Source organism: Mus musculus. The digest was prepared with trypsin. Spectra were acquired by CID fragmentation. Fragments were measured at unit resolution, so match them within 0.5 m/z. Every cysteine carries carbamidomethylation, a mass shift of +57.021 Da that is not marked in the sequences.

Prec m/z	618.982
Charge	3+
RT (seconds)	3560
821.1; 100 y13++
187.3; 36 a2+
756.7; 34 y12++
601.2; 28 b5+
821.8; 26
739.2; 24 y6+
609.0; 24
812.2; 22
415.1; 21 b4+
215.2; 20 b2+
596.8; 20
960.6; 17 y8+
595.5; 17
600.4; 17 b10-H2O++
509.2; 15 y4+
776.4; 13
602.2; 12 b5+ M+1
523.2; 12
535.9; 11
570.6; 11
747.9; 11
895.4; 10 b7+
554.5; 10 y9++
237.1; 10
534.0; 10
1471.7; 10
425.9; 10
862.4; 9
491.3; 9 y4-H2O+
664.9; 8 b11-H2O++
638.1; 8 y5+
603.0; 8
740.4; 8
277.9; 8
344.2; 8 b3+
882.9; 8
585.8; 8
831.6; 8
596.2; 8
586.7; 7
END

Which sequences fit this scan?
DVEAWFFSK(+6.02)TEELNK(+6.02)
Chance of being right: 0.99

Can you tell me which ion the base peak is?
m/z 821.1: y13++, the last 13 residues (EAWFFSKTEELNK), charge 2+.

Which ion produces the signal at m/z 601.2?
The ion b5+ gives the peak at m/z 601.2; it corresponds to the first 5 residues (DVEAW), charge 1+.

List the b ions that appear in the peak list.
b2, b3, b4, b5 and b7.

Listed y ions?
y4, y5, y6, y8, y9, y12 and y13.